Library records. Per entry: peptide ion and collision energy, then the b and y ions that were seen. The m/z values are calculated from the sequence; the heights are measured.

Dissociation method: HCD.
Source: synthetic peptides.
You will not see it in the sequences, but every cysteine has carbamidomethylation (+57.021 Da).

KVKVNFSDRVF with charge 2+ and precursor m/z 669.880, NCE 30
166.086   6 [y(1)]
228.171   27 [b(2)]
356.266   13 [b(3)]
421.256   24 [y(3)]
455.334   9 [b(4)]
536.283   5 [y(4)]
537.806   14 [b(9)++]
556.298   100 [y(9)++]
569.377   3 [b(5)]
587.341   10 [b(10)++]
605.833   19 [y(10)++]
623.315   20 [y(5)]
716.445   3 [b(6)]
770.383   24 [y(6)]
884.426   86 [y(7)]
918.504   5 [b(8)]
983.495   77 [y(8)]
1111.589   47 [y(9)]
1210.658   17 [y(10)]

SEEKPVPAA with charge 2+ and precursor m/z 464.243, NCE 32
161.092   6 [y(2)]
217.082   44 [b(2)]
258.145   100 [y(3)]
286.140   3 [b(5)++]
335.674   4 [b(6)++]
346.124   11 [b(3)]
357.213   3 [y(4)]
384.200   16 [b(7)++]
419.719   3 [b(8)++]
454.266   42 [y(5)]
474.219   9 [b(4)]
571.272   16 [b(5)]
582.361   9 [y(6)]
670.341   98 [b(6)]
711.404   26 [y(7)]
838.430   13 [b(8)]

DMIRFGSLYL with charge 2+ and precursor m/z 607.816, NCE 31
132.102   25 [y(1)]
247.075   6 [b(2)]
295.165   43 [y(2)]
404.195   2 [b(7)++]
460.737   2 [b(8)++]
516.260   7 [b(4)]
663.328   2 [b(5)]
720.350   3 [b(6)]
807.382   22 [b(7)]
855.472   7 [y(7)]
920.466   100 [b(8)]
968.556   7 [y(8)]
1083.529   28 [b(9)]

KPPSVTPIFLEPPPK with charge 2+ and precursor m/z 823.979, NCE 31
147.113   3 [y(1)]
226.155   12 [b(2)]
244.166   9 [y(2)]
323.208   2 [b(3)]
341.218   25 [y(3)]
438.271   100 [y(4)]
509.308   3 [b(5)]
567.314   2 [y(5)]
610.356   6 [b(6)]
653.874   2 [b(12)++]
711.406   7 [y(13)++]
750.927   3 [b(14)++]
759.932   93 [y(14)++]
820.493   1 [b(8)]
827.466   1 [y(7)]
967.561   3 [b(9)]
1037.603   14 [y(9)]
1080.645   4 [b(10)]
1138.651   7 [y(10)]
1209.688   40 [b(11)]
1237.719   1 [y(11)]
1306.741   4 [b(12)]
1324.751   3 [y(12)]
1421.804   21 [y(13)]
1518.857   2 [y(14)]

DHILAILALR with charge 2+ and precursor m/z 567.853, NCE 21
253.093   52 [b(2)]
288.203   9 [y(2)]
359.240   23 [y(3)]
366.177   63 [b(3)]
472.324   13 [y(4)]
479.261   24 [b(4)]
510.340   10 [y(9)++]
550.298   12 [b(5)]
585.408   19 [y(5)]
656.445   49 [y(6)]
663.382   11 [b(6)]
769.529   100 [y(7)]
776.466   15 [b(7)]
882.614   54 [y(8)]

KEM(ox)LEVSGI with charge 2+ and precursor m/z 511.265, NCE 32
132.102   100 [y(1)]
189.123   90 [y(2)]
258.145   9 [b(2)]
276.155   36 [y(3)]
324.157   7 [b(5)++]
375.224   5 [y(4)]
405.180   6 [b(3)]
417.207   3 [b(7)++]
518.264   14 [b(4)]
617.350   2 [y(6)]
647.307   32 [b(5)]
746.375   29 [b(6)]
833.407   17 [b(7)]
890.429   21 [b(8)]

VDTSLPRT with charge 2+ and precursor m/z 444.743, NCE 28
215.103   36 [b(2)]
243.655   3 [y(4)++]
287.171   1 [y(5)++]
316.150   5 [b(3)]
337.695   1 [y(6)++]
486.303   52 [y(4)]
573.336   31 [y(5)]
674.383   100 [y(6)]
789.410   66 [y(7)]

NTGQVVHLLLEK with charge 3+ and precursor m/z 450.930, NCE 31
147.113   100 [y(1)]
216.098   30 [b(2)]
276.155   37 [y(2)]
376.737   70 [y(6)++]
389.239   40 [y(3)]
401.178   4 [b(4)]
425.233   17 [b(8)++]
426.271   48 [y(7)++]
475.805   33 [y(8)++]
502.324   52 [y(4)]
539.835   10 [y(9)++]
568.345   46 [y(10)++]
615.408   99 [y(5)]
618.869   13 [y(11)++]
752.466   74 [y(6)]
851.535   55 [y(7)]
950.603   30 [y(8)]

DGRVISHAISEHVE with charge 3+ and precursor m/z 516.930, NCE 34
148.060   52 [y(1)]
173.056   2 [b(2)]
247.129   39 [y(2)]
314.674   2 [b(6)++]
329.157   4 [b(3)]
383.204   100 [b(7)++]
384.188   22 [y(3)]
418.722   84 [b(8)++]
428.225   6 [b(4)]
461.225   3 [y(8)++]
475.264   28 [b(9)++]
504.741   2 [y(9)++]
513.230   3 [y(4)]
518.780   19 [b(10)++]
541.309   13 [b(5)]
561.283   1 [y(10)++]
583.302   55 [b(11)++]
600.262   16 [y(5)]
610.817   1 [y(11)++]
628.341   41 [b(6)]
651.831   33 [b(12)++]
713.346   17 [y(6)]
765.400   7 [b(7)]
784.384   15 [y(7)]
836.437   5 [b(8)]
949.521   4 [b(9)]
1036.553   1 [b(10)]
1165.596   10 [b(11)]

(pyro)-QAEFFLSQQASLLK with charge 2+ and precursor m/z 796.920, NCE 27
147.113   14 [y(1)]
183.076   2 [b(2)]
260.197   12 [y(2)]
312.119   17 [b(3)]
373.281   7 [y(3)]
459.187   79 [b(4)]
460.313   17 [y(4)]
494.295   2 [y(9)++]
531.350   11 [y(5)]
567.830   8 [y(10)++]
606.256   58 [b(5)]
641.364   6 [y(11)++]
659.409   14 [y(6)]
719.340   18 [b(6)]
787.467   19 [y(7)]
806.372   6 [b(7)]
874.499   100 [y(8)]
987.583   68 [y(9)]
1062.489   4 [b(9)]
1133.526   10 [b(10)]
1134.652   27 [y(10)]
1281.720   2 [y(11)]

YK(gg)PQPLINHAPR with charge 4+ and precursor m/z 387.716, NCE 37
136.074   100 [imm(Y)]
175.119   44 [y(1)]
240.638   20 [y(4)++]
272.172   50 [y(2)]
297.659   16 [y(5)++]
343.209   59 [y(3)]
354.201   12 [y(6)++]
406.208   26 [b(2)]
410.743   12 [y(7)++]
459.269   16 [y(8)++]
480.268   47 [y(4)]
503.261   2 [b(3)]
594.311   68 [y(5)]
631.320   3 [b(4)]
707.395   58 [y(6)]
820.479   23 [y(7)]
917.532   16 [y(8)]